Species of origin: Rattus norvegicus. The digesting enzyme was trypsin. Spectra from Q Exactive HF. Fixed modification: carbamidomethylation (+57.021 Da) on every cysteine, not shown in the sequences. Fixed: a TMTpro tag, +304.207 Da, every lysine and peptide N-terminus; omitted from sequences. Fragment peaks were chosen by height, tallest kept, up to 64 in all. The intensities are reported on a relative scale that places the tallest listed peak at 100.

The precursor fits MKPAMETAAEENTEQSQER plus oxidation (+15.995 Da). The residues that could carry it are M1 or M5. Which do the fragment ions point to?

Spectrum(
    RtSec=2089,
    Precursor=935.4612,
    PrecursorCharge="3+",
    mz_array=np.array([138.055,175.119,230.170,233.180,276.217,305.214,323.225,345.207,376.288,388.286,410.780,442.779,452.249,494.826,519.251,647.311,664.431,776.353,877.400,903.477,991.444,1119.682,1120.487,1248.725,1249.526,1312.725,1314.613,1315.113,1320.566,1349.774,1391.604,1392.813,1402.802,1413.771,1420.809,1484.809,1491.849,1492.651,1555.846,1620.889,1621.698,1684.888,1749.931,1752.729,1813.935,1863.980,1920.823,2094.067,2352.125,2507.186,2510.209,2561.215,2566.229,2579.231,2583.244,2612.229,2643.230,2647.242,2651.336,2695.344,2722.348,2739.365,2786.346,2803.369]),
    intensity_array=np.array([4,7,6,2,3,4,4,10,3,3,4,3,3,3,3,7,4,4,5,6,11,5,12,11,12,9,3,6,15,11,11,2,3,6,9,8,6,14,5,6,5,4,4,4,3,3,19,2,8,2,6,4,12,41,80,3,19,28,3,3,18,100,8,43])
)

For b2++ at 442.779, y15+ at 1752.729 and y17+ at 1920.823, M1 gives a match and placement on M5 gives none. The modification is on M1: M[Oxidation]KPAMETAAEENTEQSQER.

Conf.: 99%
Assignments: 175.12 [y1+], 305.21 [intact tag], 442.78 [b2++], 452.25 [b1+], 519.25 [y4+], 647.31 [y5+], 776.35 [y6+], 877.40 [y7+], 991.44 [y8+], 1119.68 [b5-CH4SO+], 1120.49 [y9+], 1248.73 [b6-CH4SO+], 1249.53 [y10+], 1312.73 [b6+], 1320.57 [y11+], 1349.77 [b7-CH4SO+], 1391.60 [y12+], 1413.77 [b7+], 1420.81 [b8-CH4SO+], 1484.81 [b8+], 1491.85 [b9-CH4SO+], 1492.65 [y13+], 1555.85 [b9+], 1620.89 [b10-CH4SO+], 1621.70 [y14+], 1684.89 [b10+], 1749.93 [b11-CH4SO+], 1752.73 [y15+], 1813.94 [b11+], 1863.98 [b12-CH4SO+], 1920.82 [y17+], 2094.07 [b14-CH4SO+], 2612.23 [b18-H2O+]